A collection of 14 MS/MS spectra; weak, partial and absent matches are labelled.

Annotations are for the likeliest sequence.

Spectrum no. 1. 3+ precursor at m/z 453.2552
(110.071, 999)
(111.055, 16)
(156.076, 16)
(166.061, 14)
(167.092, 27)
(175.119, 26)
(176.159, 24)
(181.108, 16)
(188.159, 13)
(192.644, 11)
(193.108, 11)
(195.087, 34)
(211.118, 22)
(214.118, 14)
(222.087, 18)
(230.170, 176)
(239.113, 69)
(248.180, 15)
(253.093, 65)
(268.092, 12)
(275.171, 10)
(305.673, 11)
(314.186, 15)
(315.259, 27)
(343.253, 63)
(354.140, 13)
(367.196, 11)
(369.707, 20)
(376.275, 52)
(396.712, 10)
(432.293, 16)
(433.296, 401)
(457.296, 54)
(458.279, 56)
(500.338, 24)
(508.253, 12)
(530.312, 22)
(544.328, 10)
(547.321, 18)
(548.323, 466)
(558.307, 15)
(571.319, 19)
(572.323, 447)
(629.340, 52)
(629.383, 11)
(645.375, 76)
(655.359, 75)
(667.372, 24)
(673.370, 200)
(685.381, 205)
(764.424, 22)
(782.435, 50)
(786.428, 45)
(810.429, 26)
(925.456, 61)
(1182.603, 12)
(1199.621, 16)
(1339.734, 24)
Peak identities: {"376.275": "y1", "433.296": "y2", "548.323": "y3", "685.381": "y4", "786.428": "y5", "508.253": "y7(2+)", "343.253": "b1", "457.296": "b2", "572.323": "b3", "673.370": "b4", "810.429": "b5", "925.456": "b6", "530.312": "y3-H2O", "667.372": "y4-H2O", "655.359": "b4-H2O", "396.712": "b5-H2O(2+)", "315.259": "a1", "544.328": "a3", "645.375": "a4", "782.435": "a5", "211.118": "int(TH-CO)", "239.113": "int(TH)", "253.093": "int(HD)", "354.140": "int(N[Deamidated]TH)", "110.071": "Imm-H", "230.170": "whole tag"}
Leading candidate: [TMT6plex]-LNN[Deamidated]THDGK[TMT6plex]
Est. probability: 70%
Runners-up: [TMT6plex]-LN[Deamidated]NTHDGK[TMT6plex] (30%)
Localization is not certain.
From protein: Myosin motor domain-containing protein (NEMVEDRAFT_v1g4553, A7RUF9) | Neutral mass: 1356.744 Da

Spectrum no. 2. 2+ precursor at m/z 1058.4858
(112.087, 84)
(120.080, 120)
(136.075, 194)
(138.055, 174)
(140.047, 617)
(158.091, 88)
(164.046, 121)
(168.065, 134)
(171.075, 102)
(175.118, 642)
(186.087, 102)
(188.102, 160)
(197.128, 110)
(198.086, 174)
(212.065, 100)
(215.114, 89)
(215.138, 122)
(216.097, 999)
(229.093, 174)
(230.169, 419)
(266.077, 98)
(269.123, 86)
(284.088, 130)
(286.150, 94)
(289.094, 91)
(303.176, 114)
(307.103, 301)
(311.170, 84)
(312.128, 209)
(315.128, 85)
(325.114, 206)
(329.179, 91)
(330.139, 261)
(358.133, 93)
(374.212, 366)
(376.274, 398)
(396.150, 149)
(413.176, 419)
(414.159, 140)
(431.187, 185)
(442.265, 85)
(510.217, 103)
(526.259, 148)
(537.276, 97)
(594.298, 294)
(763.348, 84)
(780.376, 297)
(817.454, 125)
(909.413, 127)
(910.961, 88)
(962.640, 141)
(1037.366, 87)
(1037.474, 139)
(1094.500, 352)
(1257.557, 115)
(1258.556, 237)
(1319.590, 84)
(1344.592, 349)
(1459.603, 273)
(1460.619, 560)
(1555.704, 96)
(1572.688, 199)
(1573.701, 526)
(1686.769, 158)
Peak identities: {"175.118": "y1", "303.176": "y2", "374.212": "y3", "537.276": "y4", "594.298": "y5", "780.376": "y6", "909.413": "y7", "1037.474": "y8", "1094.500": "y9", "1257.557": "y10", "1344.592": "y11", "1572.688": "y13", "216.097": "b2", "330.139": "b3", "431.187": "b4", "158.091": "y1-NH3", "286.150": "y2-NH3", "763.348": "y6-NH3", "198.086": "b2-H2O", "312.128": "b3-H2O", "413.176": "b4-H2O", "414.159": "b4-NH3", "526.259": "b5-H2O", "188.102": "a2", "186.087": "int(GQ)", "197.128": "int(TL-H2O)", "215.138": "int(TL)", "229.093": "int(NN)", "311.170": "int(NTL-H2O)", "315.128": "int(GQE)", "329.179": "int(NTL)", "442.265": "int(NTLL)", "112.087": "Imm-R-NH3", "136.075": "Imm-Y"}
Leading candidate: TNNTLLDSYGQEWGYAQR
Est. probability: 99%
Formula: C92H134N26O32 | Explained intensity: 55% | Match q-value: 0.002 | From protein: Sodium/potassium-transporting ATPase subunit alpha (NEMVEDRAFT_v1g245490, A7SII2) | Neutral mass: 2114.957 Da

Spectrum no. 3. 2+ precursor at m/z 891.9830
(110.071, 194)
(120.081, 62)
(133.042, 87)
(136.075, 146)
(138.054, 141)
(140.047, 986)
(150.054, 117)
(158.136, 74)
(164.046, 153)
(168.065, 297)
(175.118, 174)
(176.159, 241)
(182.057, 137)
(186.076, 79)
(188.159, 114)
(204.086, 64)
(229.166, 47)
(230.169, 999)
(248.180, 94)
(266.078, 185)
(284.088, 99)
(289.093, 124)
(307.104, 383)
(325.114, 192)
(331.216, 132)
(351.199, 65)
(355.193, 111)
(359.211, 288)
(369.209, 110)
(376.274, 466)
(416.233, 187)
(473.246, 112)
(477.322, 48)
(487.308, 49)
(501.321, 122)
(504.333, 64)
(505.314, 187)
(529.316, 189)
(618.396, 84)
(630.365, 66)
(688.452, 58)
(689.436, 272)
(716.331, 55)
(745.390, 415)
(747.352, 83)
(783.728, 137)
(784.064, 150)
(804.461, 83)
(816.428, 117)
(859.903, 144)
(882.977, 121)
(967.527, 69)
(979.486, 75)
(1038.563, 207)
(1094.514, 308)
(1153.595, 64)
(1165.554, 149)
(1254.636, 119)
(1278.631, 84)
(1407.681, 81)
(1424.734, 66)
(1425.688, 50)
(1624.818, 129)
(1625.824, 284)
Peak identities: {"376.274": "y1", "505.314": "y2", "618.396": "y3", "689.436": "y4", "804.461": "y5", "967.527": "y6", "1038.563": "y7", "1153.595": "y8", "1254.636": "y9", "1424.734": "y11", "359.211": "b1", "416.233": "b2", "529.316": "b3", "630.365": "b4", "745.390": "b5", "816.428": "b6", "979.486": "b7", "1094.514": "b8", "1165.554": "b9", "1278.631": "b10", "1407.681": "b11", "487.308": "y2-H2O", "331.216": "a1", "501.321": "a3", "882.977": "parent-H2O(2+)", "136.075": "Imm-Y", "230.169": "whole tag"}
Leading candidate: [TMT6plex]-EGITDAYDAIQ[Deamidated]K[TMT6plex]
Est. probability: 99%
Formula: C73[13C]8H129N15[15N]2O27 | Explained intensity: 48% | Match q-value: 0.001 | From protein: Tetraspanin (NEMVEDRAFT_v1g236446, A7RLE8) | Neutral mass: 1781.951 Da

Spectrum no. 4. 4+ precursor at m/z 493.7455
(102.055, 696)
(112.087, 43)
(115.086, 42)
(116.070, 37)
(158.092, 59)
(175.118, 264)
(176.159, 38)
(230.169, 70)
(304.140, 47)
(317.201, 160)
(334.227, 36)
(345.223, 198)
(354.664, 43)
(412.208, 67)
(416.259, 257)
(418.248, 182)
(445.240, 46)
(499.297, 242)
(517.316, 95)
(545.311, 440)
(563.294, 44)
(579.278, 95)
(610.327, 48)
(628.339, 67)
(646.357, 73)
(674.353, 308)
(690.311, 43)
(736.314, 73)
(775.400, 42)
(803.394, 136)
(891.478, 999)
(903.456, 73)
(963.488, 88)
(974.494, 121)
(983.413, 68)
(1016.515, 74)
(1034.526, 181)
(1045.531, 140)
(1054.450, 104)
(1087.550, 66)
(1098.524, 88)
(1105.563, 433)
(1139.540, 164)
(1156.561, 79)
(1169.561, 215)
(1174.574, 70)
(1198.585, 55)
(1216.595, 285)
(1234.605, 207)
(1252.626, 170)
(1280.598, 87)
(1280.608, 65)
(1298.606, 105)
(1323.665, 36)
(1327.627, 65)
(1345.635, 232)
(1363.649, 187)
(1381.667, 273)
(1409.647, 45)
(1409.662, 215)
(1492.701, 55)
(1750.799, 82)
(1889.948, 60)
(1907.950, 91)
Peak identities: -
Leading candidate: none found
Neutral mass: 1970.953 Da

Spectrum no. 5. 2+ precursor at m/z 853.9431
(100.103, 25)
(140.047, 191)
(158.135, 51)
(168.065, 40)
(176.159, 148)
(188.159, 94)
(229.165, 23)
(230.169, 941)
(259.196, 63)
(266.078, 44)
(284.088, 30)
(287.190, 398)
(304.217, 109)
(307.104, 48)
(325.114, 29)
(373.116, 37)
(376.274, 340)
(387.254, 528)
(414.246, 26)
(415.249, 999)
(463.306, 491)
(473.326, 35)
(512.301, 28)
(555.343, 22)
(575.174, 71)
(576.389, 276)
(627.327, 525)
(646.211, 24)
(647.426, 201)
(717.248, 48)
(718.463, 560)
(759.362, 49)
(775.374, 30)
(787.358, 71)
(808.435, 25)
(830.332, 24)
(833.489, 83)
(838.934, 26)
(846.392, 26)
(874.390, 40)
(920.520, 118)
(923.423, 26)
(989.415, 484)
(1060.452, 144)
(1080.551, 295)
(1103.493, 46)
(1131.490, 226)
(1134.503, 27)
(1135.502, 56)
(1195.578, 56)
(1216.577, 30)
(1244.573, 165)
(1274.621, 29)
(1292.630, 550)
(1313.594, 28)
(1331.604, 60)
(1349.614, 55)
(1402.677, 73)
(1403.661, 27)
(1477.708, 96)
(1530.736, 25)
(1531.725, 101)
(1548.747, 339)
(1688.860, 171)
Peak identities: {"376.274": "y1", "463.306": "y2", "576.389": "y3", "647.426": "y4", "718.463": "y5", "833.489": "y6", "920.520": "y7", "1080.551": "y8", "1195.578": "y9", "1292.630": "y10", "287.190": "b1", "415.249": "b2", "512.301": "b3", "627.327": "b4", "787.358": "b5", "874.390": "b6", "989.415": "b7", "1060.452": "b8", "1131.490": "b9", "1244.573": "b10", "1331.604": "b11", "1274.621": "y10-H2O", "1402.677": "y11-H2O", "1403.661": "y11-NH3", "1313.594": "b11-H2O", "259.196": "a1", "387.254": "a2", "759.362": "a5", "846.392": "a6", "1103.493": "a9", "1216.577": "a10", "373.116": "int(PDC[Carbamidomethyl])", "575.174": "int(PDC[Carbamidomethyl]SD)", "646.211": "int(PDC[Carbamidomethyl]SDA)", "230.169": "whole tag"}
Leading candidate: [TMT6plex]-GQPDC[Carbamidomethyl]SDAALSK[TMT6plex]
Est. probability: 75%
Neutral mass: 1705.872 Da

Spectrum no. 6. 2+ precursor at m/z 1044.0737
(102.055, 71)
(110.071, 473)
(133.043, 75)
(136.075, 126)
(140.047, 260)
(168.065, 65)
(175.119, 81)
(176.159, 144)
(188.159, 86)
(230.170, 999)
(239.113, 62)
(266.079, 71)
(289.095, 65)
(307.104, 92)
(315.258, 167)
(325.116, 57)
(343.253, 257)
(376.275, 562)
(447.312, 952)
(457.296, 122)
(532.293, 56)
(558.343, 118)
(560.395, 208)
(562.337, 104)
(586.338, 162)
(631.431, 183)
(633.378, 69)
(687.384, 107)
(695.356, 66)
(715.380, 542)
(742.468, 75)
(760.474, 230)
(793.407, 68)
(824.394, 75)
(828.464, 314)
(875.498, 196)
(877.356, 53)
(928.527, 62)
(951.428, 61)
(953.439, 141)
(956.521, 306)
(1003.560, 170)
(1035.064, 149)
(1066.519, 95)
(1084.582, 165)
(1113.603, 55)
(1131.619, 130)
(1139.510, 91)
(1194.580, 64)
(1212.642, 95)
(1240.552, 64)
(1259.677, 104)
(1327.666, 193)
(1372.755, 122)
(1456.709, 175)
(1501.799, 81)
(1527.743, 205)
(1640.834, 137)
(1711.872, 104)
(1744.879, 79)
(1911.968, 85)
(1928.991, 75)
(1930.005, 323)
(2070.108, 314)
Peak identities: {"376.275": "y1", "447.312": "y2", "560.395": "y3", "631.431": "y4", "760.474": "y5", "875.498": "y6", "1003.560": "y7", "1131.619": "y8", "1259.677": "y9", "1372.755": "y10", "1501.799": "y11", "1744.879": "y13", "343.253": "b1", "457.296": "b2", "586.338": "b3", "715.380": "b4", "828.464": "b5", "956.521": "b6", "1084.582": "b7", "1212.642": "b8", "1327.666": "b9", "1456.709": "b10", "1527.743": "b11", "1640.834": "b12", "1711.872": "b13", "742.468": "y5-H2O", "1113.603": "y8-H2O", "315.258": "a1", "558.343": "a3", "687.384": "a4", "928.527": "a6", "1035.064": "parent-H2O(2+)", "102.055": "Imm-E", "230.170": "whole tag"}
Leading candidate: [TMT6plex]-LNEELQQQDEAIAK[TMT6plex]
Est. probability: 99%
Formula: C84[13C]8H153N21[15N]2O31 | Explained intensity: 69% | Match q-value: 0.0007 | From protein: Myosin motor domain-containing protein (NEMVEDRAFT_v1g60683, A7RUF8) | Neutral mass: 2086.133 Da

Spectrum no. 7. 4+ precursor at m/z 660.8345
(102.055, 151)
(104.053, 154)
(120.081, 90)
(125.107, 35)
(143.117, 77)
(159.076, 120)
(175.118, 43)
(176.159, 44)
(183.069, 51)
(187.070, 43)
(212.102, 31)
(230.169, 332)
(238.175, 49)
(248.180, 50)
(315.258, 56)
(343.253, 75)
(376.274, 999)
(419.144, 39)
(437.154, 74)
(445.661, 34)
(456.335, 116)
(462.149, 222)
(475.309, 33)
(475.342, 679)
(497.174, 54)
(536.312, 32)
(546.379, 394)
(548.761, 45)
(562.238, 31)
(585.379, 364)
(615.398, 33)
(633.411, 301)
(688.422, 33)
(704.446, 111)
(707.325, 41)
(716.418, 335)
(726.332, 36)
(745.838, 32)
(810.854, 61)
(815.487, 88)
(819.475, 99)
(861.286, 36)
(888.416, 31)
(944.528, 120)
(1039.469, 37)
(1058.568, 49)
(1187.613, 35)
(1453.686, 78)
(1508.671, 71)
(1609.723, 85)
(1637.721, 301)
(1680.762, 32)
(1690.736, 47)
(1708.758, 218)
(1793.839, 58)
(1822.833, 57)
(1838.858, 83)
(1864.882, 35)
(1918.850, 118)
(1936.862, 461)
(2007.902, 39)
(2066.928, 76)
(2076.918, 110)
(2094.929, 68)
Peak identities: {"376.274": "y1", "475.342": "y2", "238.175": "y2(2+)", "546.379": "y3", "633.411": "y4", "704.446": "y5", "819.475": "y6", "1453.686": "y12", "343.253": "b1", "456.335": "b2", "585.379": "b3", "716.418": "b4", "815.487": "b5", "944.528": "b6", "1058.568": "b7", "1187.613": "b8", "1508.671": "b11", "1637.721": "b12", "1708.758": "b13", "1936.862": "b15", "2007.902": "b16", "2094.929": "b17", "615.398": "y4-H2O", "1690.736": "b13-H2O", "1918.850": "b15-H2O", "2076.918": "b17-H2O", "315.258": "a1", "688.422": "a4", "1609.723": "a12", "1680.762": "a13", "2066.928": "a17", "159.076": "int(AS)", "187.070": "int(GE)", "102.055": "Imm-E", "104.053": "Imm-M", "230.169": "whole tag"}
Leading candidate: [TMT6plex]-ILEMVENEPEGEALDASAVK[TMT6plex] with a calcium ion in place of two protons (+37.947 Da) (unlocalised)
Est. probability: 90%
From protein: Beta-catenin-like protein 1 (NEMVEDRAFT_v1g186817, A7S818) | Neutral mass: 2639.309 Da

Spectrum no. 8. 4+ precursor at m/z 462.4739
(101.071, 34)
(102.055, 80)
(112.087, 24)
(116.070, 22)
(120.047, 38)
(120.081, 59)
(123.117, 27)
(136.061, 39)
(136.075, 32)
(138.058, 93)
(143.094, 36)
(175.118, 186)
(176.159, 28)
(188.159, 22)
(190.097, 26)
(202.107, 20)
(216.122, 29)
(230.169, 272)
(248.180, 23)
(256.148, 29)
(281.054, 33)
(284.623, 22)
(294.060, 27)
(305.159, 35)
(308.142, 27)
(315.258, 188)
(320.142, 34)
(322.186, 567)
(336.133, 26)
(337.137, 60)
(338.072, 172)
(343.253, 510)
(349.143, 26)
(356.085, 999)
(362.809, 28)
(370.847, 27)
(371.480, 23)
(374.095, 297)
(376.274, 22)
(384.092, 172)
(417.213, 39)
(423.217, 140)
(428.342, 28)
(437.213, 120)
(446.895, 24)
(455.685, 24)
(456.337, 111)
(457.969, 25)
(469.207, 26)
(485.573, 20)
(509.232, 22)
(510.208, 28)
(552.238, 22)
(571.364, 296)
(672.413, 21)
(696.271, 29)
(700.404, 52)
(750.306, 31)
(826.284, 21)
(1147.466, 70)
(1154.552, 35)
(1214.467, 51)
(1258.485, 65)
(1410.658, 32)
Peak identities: {"175.118": "y1", "322.186": "y2", "437.213": "y3", "510.208": "y8(2+)", "1147.466": "y9", "696.271": "y11(2+)", "343.253": "b1", "456.337": "b2", "571.364": "b3", "700.404": "b4", "1410.658": "b10", "305.159": "y2-NH3", "315.258": "a1", "428.342": "a2", "672.413": "a4", "457.969": "parent-H2O(4+)", "101.071": "Imm-Q", "102.055": "Imm-E", "112.087": "Imm-R-NH3", "120.081": "Imm-F", "230.169": "whole tag"}
Leading candidate: [TMT6plex]-LLDEQSTQIDDFR and a calcium ion in place of two protons (+37.947 Da), position not fixed by the fragments
Est. probability: 90%
From protein: Tropomyosin (NEMVEDRAFT_v1g109978, A7S9G3) | Neutral mass: 1845.866 Da

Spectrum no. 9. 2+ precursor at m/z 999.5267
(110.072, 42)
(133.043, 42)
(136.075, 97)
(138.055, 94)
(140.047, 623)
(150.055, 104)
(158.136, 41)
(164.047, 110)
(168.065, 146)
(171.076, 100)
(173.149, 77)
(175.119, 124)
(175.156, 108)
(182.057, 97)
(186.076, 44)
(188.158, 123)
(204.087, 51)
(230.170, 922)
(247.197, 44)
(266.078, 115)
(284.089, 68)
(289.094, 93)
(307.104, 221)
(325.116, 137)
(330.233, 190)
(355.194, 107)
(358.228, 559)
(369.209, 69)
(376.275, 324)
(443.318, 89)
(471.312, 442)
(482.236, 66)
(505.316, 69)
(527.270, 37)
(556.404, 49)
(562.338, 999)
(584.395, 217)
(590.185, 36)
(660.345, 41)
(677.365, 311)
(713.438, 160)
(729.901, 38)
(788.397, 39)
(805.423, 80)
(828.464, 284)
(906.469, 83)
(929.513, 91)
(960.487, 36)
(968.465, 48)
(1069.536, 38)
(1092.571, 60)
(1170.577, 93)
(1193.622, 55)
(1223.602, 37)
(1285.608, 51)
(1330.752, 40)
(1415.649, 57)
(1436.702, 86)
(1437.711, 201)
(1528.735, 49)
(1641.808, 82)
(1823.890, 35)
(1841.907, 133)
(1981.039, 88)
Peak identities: {"376.275": "y1", "505.316": "y2", "562.338": "y3", "677.365": "y4", "805.423": "y5", "906.469": "y6", "1069.536": "y7", "1170.577": "y8", "1285.608": "y9", "358.228": "b1", "471.312": "b2", "584.395": "b3", "713.438": "b4", "828.464": "b5", "929.513": "b6", "1092.571": "b7", "1193.622": "b8", "1436.702": "b10", "788.397": "y5-NH3", "330.233": "a1", "443.318": "a2", "556.404": "a3", "136.075": "Imm-Y", "230.170": "whole tag"}
Leading candidate: [TMT6plex]-QLIEDTYTQN[Deamidated]GEK[TMT6plex]
Est. probability: 99%
Formula: C81[13C]8H142N18[15N]2O31 | Explained intensity: 59% | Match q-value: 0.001 | From protein: Group XV phospholipase A2 (NEMVEDRAFT_v1g192479, A7SQQ2) | Neutral mass: 1997.039 Da

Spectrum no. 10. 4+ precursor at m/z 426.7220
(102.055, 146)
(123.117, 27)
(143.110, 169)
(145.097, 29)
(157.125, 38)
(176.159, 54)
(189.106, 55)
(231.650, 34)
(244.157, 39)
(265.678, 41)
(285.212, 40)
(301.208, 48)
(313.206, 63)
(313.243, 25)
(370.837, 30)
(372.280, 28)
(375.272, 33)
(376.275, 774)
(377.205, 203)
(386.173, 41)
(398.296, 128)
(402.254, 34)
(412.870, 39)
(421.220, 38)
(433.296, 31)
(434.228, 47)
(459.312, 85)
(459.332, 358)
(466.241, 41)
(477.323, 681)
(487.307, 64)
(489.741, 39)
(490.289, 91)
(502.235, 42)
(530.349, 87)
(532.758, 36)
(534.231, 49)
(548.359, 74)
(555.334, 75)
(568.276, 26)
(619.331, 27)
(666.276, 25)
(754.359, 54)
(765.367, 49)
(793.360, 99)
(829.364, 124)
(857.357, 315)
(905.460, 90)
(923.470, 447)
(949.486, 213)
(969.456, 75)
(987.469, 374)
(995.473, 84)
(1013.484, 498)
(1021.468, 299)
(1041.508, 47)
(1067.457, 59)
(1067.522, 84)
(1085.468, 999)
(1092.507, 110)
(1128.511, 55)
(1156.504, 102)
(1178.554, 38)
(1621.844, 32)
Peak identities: {"376.275": "y1", "477.323": "y2", "548.359": "y3", "377.205": "b1", "490.289": "b2", "857.357": "b5", "1085.468": "b7", "1156.504": "b8", "459.312": "y2-H2O", "530.349": "y3-H2O", "265.678": "y3-H2O(2+)", "793.360": "b5-CH4SO", "1021.468": "b7-CH4SO", "1067.457": "b7-H2O", "1092.507": "b8-CH4SO", "829.364": "a5", "1128.511": "a8", "102.055": "Imm-E"}
Leading candidate: [TMT6plex]-M[Oxidation]IEAELDAATK[TMT6plex] + a calcium ion in place of two protons (+37.947 Da) (site open)
Est. probability: 90%
From protein: Laminin subunit beta-1 (NEMVEDRAFT_v1g187372, A7S9X8) | Neutral mass: 1702.859 Da

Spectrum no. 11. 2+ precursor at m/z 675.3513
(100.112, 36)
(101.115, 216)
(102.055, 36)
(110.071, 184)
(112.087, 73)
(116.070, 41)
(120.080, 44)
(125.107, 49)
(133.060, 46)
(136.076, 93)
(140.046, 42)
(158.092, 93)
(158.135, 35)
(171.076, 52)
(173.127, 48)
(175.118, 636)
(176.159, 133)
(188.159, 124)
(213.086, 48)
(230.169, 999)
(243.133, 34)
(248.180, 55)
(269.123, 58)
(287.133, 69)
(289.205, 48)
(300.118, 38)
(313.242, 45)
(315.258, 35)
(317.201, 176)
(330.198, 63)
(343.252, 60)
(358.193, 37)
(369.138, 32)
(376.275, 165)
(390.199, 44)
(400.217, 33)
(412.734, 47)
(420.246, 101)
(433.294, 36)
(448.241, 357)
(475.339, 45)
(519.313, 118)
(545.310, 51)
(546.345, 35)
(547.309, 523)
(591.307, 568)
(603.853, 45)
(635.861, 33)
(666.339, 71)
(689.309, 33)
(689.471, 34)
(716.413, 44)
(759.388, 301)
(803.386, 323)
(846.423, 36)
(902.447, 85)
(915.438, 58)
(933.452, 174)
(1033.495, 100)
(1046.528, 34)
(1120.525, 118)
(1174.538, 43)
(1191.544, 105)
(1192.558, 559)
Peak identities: {"175.118": "y1", "591.307": "y5", "803.386": "y7", "902.447": "y8", "1033.495": "y9", "317.201": "b1", "448.241": "b2", "547.309": "b3", "759.388": "b5", "846.423": "b6", "933.452": "b7", "1046.528": "b8", "158.092": "y1-NH3", "287.133": "y2-NH3", "400.217": "y3-NH3", "689.309": "y6-NH3", "915.438": "b7-H2O", "289.205": "a1", "420.246": "a2", "519.313": "a3", "666.339": "parent-H2O(2+)", "213.086": "int(PD)", "243.133": "int(LQ[Deamidated])", "300.118": "int(PDS)", "112.087": "Imm-R-NH3", "230.169": "whole tag"}
Leading candidate: [TMT6plex]-SMVPDSSLQ[Deamidated]R
Est. probability: 99%
Formula: C53[13C]4H97N14[15N]O20S | Explained intensity: 63% | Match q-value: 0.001 | From protein: Fibrinogen C-terminal domain-containing protein (NEMVEDRAFT_v1g248548, A7T1U4) | Neutral mass: 1348.688 Da

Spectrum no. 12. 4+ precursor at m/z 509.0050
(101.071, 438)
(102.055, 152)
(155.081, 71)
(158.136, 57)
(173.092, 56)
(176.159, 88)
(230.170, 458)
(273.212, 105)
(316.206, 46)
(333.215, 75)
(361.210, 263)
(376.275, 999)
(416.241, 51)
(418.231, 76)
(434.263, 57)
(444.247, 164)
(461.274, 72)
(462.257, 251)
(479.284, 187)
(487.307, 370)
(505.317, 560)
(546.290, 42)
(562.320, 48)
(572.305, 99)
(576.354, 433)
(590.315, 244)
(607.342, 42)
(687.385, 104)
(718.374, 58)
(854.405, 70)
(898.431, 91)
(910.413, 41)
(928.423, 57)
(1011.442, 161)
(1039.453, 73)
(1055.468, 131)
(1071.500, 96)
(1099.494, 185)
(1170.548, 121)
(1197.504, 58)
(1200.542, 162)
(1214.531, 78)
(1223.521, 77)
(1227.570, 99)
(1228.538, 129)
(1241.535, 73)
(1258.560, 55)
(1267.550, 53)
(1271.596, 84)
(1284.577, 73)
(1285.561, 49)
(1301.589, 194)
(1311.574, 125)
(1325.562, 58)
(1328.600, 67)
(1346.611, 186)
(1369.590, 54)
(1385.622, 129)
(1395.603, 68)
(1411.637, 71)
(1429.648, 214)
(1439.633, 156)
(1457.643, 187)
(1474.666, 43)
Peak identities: {"376.275": "y1", "505.317": "y2", "576.354": "y3", "361.210": "b1", "462.257": "b2", "590.315": "b3", "718.374": "b4", "1099.494": "b7", "1228.538": "b8", "1457.643": "b10", "487.307": "y2-H2O", "687.385": "y4-NH3", "444.247": "b2-H2O", "572.305": "b3-H2O", "1311.574": "b9-H2O", "1439.633": "b10-H2O", "333.215": "a1", "434.263": "a2", "562.320": "a3", "1071.500": "a7", "1200.542": "a8", "1429.648": "a10", "101.071": "Imm-Q", "102.055": "Imm-E", "230.170": "whole tag"}
Leading candidate: [TMT6plex]-MTQQTLEETQAEK[TMT6plex] plus a calcium ion in place of two protons (+37.947 Da), site not determined
Est. probability: 90%
From protein: Myosin motor domain-containing protein (NEMVEDRAFT_v1g60683, A7RUF8) | Neutral mass: 2031.991 Da

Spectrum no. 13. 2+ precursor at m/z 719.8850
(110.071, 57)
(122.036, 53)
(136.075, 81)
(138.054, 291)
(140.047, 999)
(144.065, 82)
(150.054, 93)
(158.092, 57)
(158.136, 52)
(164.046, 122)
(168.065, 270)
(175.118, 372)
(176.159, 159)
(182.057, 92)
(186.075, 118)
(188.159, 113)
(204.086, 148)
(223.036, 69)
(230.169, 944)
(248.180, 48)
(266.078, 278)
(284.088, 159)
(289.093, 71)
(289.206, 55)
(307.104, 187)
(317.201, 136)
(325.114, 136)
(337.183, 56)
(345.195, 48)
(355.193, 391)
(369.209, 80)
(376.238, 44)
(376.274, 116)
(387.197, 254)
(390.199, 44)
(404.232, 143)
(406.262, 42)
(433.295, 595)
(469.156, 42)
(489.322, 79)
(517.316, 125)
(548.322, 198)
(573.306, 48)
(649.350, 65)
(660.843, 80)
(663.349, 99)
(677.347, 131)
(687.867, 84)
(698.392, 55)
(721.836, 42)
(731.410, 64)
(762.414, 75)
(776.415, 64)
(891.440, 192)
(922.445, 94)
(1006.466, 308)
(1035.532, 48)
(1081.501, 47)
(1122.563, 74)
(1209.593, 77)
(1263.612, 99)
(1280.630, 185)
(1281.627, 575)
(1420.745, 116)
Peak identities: {"376.274": "y1", "433.295": "y2", "548.322": "y3", "663.349": "y4", "762.414": "y5", "922.445": "y6", "1035.532": "y7", "1122.563": "y8", "317.201": "b1", "404.232": "b2", "517.316": "b3", "677.347": "b4", "776.415": "b5", "891.440": "b6", "1006.466": "b7", "289.206": "a1", "376.238": "a2", "489.322": "a3", "649.350": "a4", "230.169": "whole tag"}
Leading candidate: [TMT6plex]-SSLC[Carbamidomethyl]VDDGK[TMT6plex]
Est. probability: 99%
Formula: C54[13C]8H105N13[15N]2O21S | Explained intensity: 35% | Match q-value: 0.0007 | Neutral mass: 1437.755 Da

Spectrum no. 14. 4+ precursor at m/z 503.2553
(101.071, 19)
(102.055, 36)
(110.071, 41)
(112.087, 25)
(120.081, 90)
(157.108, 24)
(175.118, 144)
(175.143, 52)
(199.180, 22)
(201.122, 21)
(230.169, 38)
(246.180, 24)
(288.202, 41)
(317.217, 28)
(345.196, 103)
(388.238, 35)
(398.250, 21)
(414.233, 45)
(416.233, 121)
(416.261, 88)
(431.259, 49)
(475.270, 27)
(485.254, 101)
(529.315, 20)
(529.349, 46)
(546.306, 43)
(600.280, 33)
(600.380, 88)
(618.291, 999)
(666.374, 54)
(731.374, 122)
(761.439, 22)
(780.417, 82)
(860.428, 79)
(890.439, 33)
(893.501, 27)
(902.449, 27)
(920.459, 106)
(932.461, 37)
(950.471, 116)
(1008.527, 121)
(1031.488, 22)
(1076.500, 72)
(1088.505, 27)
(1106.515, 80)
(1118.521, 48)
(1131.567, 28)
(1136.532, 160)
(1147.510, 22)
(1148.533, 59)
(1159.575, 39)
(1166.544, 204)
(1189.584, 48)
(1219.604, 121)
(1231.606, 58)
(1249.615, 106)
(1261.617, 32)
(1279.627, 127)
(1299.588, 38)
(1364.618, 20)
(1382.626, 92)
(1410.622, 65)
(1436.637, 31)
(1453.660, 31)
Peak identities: {"175.118": "y1", "288.202": "y2", "416.261": "y3", "529.349": "y4", "600.380": "y5", "1166.544": "y10", "1279.627": "y11", "345.196": "b1", "416.233": "b2", "618.291": "b4", "731.374": "b5", "1410.622": "b11", "157.108": "y1-H2O", "398.250": "y3-H2O", "1148.533": "y10-H2O", "1261.617": "y11-H2O", "485.254": "b3-H2O", "600.280": "b4-H2O", "388.238": "a2", "475.270": "a3", "1382.626": "a11", "201.122": "int(LS)", "101.071": "Imm-Q", "112.087": "Imm-R-NH3", "230.169": "whole tag"}
Leading candidate: [TMT6plex]-DASDILSESPQAIQLR with a calcium ion in place of two protons (+37.947 Da); the site is not settled
Est. probability: 90%
From protein: Band 7 domain-containing protein (NEMVEDRAFT_v1g98301, A7RZ13) | Neutral mass: 2008.992 Da

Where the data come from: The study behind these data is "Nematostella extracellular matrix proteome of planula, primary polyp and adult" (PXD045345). The material is from Nematostella vectensis. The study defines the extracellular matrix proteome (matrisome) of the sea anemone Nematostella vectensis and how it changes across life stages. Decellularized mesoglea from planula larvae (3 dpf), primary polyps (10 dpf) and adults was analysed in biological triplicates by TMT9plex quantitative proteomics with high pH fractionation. The proteins had been digested by trypsin. Spectra from Q Exactive.